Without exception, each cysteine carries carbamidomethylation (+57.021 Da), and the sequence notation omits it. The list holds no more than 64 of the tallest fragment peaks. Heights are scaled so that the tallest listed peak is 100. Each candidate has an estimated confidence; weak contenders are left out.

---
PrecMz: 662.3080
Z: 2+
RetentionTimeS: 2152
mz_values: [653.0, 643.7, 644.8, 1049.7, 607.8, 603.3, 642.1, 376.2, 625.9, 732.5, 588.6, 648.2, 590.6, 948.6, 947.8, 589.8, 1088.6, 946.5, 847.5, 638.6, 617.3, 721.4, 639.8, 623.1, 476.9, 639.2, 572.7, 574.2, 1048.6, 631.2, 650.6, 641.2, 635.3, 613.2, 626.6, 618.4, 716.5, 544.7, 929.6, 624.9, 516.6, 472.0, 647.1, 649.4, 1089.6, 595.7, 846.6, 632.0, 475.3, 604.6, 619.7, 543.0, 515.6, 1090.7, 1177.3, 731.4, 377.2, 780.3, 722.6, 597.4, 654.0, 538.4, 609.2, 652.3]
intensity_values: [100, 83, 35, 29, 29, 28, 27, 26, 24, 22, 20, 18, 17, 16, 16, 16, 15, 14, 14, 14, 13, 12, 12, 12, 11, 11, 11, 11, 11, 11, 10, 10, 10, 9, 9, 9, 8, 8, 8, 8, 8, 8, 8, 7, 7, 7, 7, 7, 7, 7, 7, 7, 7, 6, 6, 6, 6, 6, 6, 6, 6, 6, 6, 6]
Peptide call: NCTTMLNNVEK (0.99)
Formula: C52H90N16O20S2 | Mass error: +4.2 ppm | Bonds covered: 6 of 10 | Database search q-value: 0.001 | Observed mass: 1322.601 Da | Order not shown by the fragments: N1-C2, N7-V9, E10-K11
Identified fragments:
603.3,y(5)
716.5,y(6)
847.5,y(7)
948.6,y(8)
1049.7,y(9)
376.2,b(3)
721.4,b(6)
1048.6,b(9)
653.0,p-H2O(2+)
377.2,b(3) 13C
722.6,b(6) 13C

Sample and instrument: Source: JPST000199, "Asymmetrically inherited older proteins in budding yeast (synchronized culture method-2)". Material from Saccharomyces cerevisiae was analysed. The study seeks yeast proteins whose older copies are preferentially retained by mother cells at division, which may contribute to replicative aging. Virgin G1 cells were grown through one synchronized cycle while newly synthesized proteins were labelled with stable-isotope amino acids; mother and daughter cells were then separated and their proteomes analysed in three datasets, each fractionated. The digesting enzyme was trypsin. The instrument used was LTQ Orbitrap. Fragment m/z values are accurate only to about 0.5.